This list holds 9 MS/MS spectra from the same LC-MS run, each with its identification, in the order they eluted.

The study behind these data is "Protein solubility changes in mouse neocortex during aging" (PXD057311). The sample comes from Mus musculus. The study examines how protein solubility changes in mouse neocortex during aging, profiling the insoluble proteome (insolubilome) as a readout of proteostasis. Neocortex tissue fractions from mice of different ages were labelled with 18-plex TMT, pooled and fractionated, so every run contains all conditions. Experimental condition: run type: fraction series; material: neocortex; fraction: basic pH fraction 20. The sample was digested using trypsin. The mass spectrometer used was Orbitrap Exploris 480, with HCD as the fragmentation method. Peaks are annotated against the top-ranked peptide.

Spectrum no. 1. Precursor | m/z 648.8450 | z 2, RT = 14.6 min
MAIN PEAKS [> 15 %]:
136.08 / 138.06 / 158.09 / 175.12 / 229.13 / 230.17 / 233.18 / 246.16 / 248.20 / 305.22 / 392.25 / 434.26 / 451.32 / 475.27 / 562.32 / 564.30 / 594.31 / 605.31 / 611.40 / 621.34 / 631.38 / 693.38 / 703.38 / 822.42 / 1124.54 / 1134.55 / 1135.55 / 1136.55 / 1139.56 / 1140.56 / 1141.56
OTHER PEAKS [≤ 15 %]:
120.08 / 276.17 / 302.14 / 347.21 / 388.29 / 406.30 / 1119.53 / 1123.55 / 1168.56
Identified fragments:
y1-NH3+: 158.09
y1+: 175.12
y2-NH3+: 229.13
y2+: 246.16
SDV internal: 302.14
whole tag: 305.22
y3+: 347.21
b1+: 392.25
y4+: 475.27
b3+: 594.31
b4+: 693.38
y6+: 703.38
b5+: 822.42
Putative peptide: [TMTpro]-SSDVEQTAR
Est. probability: 99%
Molecular formula: C46[13C]7H90N14[15N]2O21 | Error: +8.7 ppm | Bonds covered: 7 of 8 | Organism: Mus musculus

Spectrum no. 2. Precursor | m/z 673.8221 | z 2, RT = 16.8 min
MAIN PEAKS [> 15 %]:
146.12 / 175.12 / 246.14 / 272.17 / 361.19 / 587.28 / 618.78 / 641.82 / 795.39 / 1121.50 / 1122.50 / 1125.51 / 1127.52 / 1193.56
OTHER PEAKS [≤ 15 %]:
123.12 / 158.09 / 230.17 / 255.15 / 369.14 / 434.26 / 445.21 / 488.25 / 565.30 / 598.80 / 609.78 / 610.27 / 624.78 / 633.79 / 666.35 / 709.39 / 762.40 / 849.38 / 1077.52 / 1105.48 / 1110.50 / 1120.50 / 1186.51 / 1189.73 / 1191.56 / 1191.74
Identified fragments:
y1-NH3+: 158.09
y1+: 175.12
b1+: 434.26
y4-CH4SO+: 488.25
b2+: 565.30
prec-CH4SO++: 641.82
b3+: 666.35
b4+: 795.39
y7-CH4SO+: 849.38
Putative peptide: [TMTpro]-EMTETM[Oxidation]ER
Est. probability: 90%
Molecular formula: C47[13C]7H92N12[15N]2O21S2 | Error: +8.8 ppm | Bonds covered: 5 of 7 | Organism: Mus musculus

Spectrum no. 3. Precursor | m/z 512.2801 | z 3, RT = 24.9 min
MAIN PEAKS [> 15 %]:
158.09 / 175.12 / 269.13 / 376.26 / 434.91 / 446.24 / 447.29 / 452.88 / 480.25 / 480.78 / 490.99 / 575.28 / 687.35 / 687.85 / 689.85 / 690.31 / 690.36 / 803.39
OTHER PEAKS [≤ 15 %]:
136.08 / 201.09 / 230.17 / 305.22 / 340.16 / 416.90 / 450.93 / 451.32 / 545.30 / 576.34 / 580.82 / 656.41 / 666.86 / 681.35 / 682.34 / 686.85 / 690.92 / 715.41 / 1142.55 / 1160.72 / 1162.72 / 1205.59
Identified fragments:
y1-NH3+: 158.09
y1+: 175.12
AE internal: 201.09
whole tag: 305.22
b1+: 376.26
y4+: 446.24
b2+: 447.29
y8++: 480.25
b6++: 480.78
b7++: 545.30
y5+: 575.28
b3+: 576.34
b8++: 580.82
y6+: 690.31
b4-NH3+: 715.41
y7+: 803.39
y10-NH3+: 1142.55
Putative peptide: [TMTpro]-AAERIDEAAER
Est. probability: 99%
Molecular formula: C57[13C]7H108N18[15N]2O23 | Error: +7.4 ppm | Bonds covered: 9 of 10 | Organism: Mus musculus

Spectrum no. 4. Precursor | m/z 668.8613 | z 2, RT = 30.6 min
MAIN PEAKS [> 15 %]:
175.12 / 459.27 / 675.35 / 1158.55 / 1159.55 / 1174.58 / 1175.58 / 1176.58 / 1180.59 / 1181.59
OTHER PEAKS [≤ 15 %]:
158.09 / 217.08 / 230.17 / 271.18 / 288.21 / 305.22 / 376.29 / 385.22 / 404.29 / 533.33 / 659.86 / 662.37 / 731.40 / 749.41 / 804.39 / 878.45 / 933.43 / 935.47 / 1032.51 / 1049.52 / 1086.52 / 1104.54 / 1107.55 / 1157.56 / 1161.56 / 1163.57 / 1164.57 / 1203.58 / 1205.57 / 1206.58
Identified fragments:
y1-NH3+: 158.09
y1+: 175.12
y2-NH3+: 271.18
y2+: 288.21
whole tag: 305.22
a1+: 376.29
y3-NH3+: 385.22
b1+: 404.29
y4+: 459.27
b2+: 533.33
prec-H2O++: 659.86
b3+: 662.37
y6+: 675.35
b4-H2O+: 731.40
b4+: 749.41
y7+: 804.39
b5+: 878.45
y8+: 933.43
b6+: 935.47
b7+: 1049.52
Putative peptide: [TMTpro]-VEESEGNLR
Est. probability: 99%
Molecular formula: C49[13C]7H94N14[15N]2O21 | Error: +9.4 ppm | Bonds covered: 8 of 8 | Organism: Mus musculus

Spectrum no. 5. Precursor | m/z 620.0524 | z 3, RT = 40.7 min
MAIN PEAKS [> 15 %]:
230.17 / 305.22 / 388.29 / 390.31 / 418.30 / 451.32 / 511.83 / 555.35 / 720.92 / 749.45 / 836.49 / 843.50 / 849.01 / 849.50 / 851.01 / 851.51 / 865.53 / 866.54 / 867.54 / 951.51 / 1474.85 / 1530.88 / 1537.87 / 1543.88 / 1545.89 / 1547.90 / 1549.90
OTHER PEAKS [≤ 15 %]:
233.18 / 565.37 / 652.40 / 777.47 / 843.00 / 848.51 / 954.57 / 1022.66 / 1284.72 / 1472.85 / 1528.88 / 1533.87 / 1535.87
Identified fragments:
whole tag: 305.22
a1+: 390.31
b1+: 418.30
y1+: 451.32
b4++: 511.83
b5++: 555.35
y2+: 565.37
y3+: 652.40
y8++: 720.92
y4+: 749.45
y5+: 836.49
y6+: 951.51
b4+: 1022.66
Putative peptide: [TMTpro]-LGK[TMTpro]DSPSNK[TMTpro]
Est. probability: 99%
Molecular formula: C63[13C]21H143N15[15N]6O24 | Error: +11.4 ppm | Bonds covered: 7 of 8

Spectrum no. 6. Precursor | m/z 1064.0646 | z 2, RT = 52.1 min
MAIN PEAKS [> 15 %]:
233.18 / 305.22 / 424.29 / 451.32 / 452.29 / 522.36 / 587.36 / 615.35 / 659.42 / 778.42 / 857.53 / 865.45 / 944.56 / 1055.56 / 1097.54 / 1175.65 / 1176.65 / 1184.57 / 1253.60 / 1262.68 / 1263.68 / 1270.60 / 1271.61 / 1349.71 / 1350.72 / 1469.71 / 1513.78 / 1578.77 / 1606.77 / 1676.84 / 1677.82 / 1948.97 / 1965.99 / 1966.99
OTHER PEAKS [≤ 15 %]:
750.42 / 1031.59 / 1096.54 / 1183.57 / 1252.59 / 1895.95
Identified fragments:
whole tag: 305.22
a1+: 424.29
y1+: 451.32
b1+: 452.29
y2+: 522.36
a2+: 587.36
b2+: 615.35
y3+: 659.42
a3+: 750.42
b3+: 778.42
y5+: 857.53
b4+: 865.45
y6+: 944.56
y7+: 1031.59
prec-NH3++: 1055.56
b7+: 1096.54
b7+ isotope: 1097.54
y9+: 1175.65
y9+ isotope: 1176.65
b8+: 1183.57
b8+ isotope: 1184.57
b9-H2O+: 1252.59
b9-H2O+ isotope: 1253.60
y10+: 1262.68
y10+ isotope: 1263.68
b9+: 1270.60
y11+: 1349.71
Putative peptide: [TMTpro]-FYYSSGSSSPTHAK[TMTpro]
Est. probability: 99%
Molecular formula: C84[13C]14H145N19[15N]4O29 | Error: +10.2 ppm | Bonds covered: 11 of 13 | Organism: Mus musculus

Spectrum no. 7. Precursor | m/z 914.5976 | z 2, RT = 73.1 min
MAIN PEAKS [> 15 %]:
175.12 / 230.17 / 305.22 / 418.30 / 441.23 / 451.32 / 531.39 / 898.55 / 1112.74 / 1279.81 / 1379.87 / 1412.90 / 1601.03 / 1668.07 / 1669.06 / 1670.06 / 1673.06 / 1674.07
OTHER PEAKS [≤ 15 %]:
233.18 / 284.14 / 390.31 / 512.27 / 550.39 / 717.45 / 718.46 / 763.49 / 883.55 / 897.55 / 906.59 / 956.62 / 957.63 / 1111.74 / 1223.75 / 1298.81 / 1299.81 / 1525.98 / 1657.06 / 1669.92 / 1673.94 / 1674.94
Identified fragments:
whole tag: 305.22
a1+: 390.31
b1+: 418.30
y1+: 451.32
b2+: 531.39
y2+: 550.39
b4+: 717.45
y4+: 1111.74
Putative peptide: [TMTpro]-ILADK[TMTpro]EVK[TMTpro]
Est. probability: 98%
Molecular formula: C65[13C]21H149N13[15N]6O22 | Error: +8.5 ppm | Bonds covered: 5 of 7

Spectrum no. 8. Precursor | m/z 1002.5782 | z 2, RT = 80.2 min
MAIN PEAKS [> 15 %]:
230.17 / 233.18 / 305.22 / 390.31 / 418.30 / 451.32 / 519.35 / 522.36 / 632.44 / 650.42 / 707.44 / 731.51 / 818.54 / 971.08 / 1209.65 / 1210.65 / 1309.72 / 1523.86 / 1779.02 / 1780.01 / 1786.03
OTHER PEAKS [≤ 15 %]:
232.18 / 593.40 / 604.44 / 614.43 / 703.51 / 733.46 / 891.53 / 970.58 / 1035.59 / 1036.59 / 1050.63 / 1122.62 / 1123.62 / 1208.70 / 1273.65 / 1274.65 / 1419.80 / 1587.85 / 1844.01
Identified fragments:
whole tag: 305.22
a1+: 390.31
b1+: 418.30
y1+: 451.32
b2+: 519.35
y2+: 522.36
y3+: 593.40
a3+: 604.44
b3-H2O+: 614.43
b3+: 632.44
y4+: 650.42
a4+: 703.51
b4+: 731.51
y5-CH4SO+: 733.46
b5+: 818.54
y7-CH4SO+: 891.53
prec-CH4SO++: 970.58
y9-CH4SO+: 1035.59
y9-CH4SO+ isotope: 1036.59
y10-CH4SO+: 1122.62
y10-CH4SO+ isotope: 1123.62
y11-CH4SO+: 1209.65
y11-CH4SO+ isotope: 1210.65
y11+: 1273.65
y11+ isotope: 1274.65
Putative peptide: [TMTpro]-ITLVSSGSGTM[Oxidation]GAAK[TMTpro]
Est. probability: 99%
Molecular formula: C73[13C]14H152N18[15N]4O28S | Error: +10.0 ppm | Bonds covered: 9 of 14 | Organism: Mus musculus

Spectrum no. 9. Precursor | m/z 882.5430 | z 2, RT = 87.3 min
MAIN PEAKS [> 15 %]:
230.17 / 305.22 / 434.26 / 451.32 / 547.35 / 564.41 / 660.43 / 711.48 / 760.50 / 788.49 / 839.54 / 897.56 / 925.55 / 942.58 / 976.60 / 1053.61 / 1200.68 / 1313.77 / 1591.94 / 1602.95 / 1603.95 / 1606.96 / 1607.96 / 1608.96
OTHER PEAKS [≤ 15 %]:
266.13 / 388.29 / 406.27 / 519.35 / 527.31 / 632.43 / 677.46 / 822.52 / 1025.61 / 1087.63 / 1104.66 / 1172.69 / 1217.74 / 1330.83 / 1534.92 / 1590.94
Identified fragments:
QH internal: 266.13
whole tag: 305.22
a1+: 406.27
b1+: 434.26
y1+: 451.32
a2+: 519.35
b6++: 527.31
b2+: 547.35
y2+: 564.41
a3+: 632.43
b3+: 660.43
y3+: 711.48
a4+: 760.50
b4+: 788.49
y4-NH3+: 822.52
y4+: 839.54
a5+: 897.56
b5+: 925.55
y5+: 976.60
a6+: 1025.61
b6+: 1053.61
y6-NH3+: 1087.63
y6+: 1104.66
a7+: 1172.69
b7+: 1200.68
y7+: 1217.74
b8+: 1313.77
y8+: 1330.83
Putative peptide: [TMTpro]-ELLQHQFLK[TMTpro]
Est. probability: 99%
Molecular formula: C70[13C]14H136N16[15N]4O20 | Error: +7.0 ppm | Bonds covered: 8 of 8 | Organism: Mus musculus